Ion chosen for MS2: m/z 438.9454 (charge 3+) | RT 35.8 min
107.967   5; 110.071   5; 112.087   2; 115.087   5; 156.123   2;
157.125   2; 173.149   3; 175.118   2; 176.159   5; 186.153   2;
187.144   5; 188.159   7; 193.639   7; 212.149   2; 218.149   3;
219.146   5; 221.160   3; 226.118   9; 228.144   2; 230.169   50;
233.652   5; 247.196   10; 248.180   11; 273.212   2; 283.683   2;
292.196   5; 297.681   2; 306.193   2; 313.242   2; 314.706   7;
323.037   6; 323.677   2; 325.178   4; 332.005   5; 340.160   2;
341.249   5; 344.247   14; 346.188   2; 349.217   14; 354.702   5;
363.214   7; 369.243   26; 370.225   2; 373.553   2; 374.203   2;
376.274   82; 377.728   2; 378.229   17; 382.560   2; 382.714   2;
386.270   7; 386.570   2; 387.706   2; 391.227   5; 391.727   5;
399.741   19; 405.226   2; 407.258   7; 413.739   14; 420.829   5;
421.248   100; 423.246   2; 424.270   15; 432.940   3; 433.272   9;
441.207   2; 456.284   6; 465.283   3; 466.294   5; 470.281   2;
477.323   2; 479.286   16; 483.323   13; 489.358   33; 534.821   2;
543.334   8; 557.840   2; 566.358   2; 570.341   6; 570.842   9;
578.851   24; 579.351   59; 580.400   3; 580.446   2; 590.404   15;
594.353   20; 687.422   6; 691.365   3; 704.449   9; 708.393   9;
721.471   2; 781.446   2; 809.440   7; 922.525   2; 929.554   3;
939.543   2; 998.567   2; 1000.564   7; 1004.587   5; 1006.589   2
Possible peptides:
1. [TMT6plex]-RPQNTLK[TMT6plex] | 99%
Formula: C52[13C]8H105N15[15N]2O15 | Intensity explained: 38% | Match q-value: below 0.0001 | Neutral mass: 1313.814 Da
Labelled peaks: 376.27 = y1+, 489.36 = y2+, 590.40 = y3+, 704.45 = y4+, 929.55 = y6+, 465.28 = y6++, 386.27 = b1+, 193.64 = b1++, 483.32 = b2+, 306.19 = b3++, 363.21 = b4++, 413.74 = b5++, 470.28 = b6++, 687.42 = y4-NH3+, 466.29 = b2-NH3+, 233.65 = b2-NH3++, 594.35 = b3-NH3+, 297.68 = b3-NH3++, 708.39 = b4-NH3+, 354.70 = b4-NH3++, 809.44 = b5-NH3+, 405.23 = b5-NH3++, 922.53 = b6-NH3+, 432.94 = precursor-H2O+++, 433.27 = precursor-NH3+++, 340.16 = PQN internal, 441.21 = PQNT internal, 112.09 = imm(R-NH3), 230.17 = tag ion

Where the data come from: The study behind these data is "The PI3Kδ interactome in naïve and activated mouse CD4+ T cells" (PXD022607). Sample source (organism): Mus musculus. The sample: material: CD4+ T cell blasts; extract: streptavidin affinity purification; mixed: p110δ-AviTag vs control pull-down, unstimulated vs TCR-stimulated. Digestion protease: trypsin. The instrument in this experiment was Q Exactive Plus; ions were fragmented by HCD.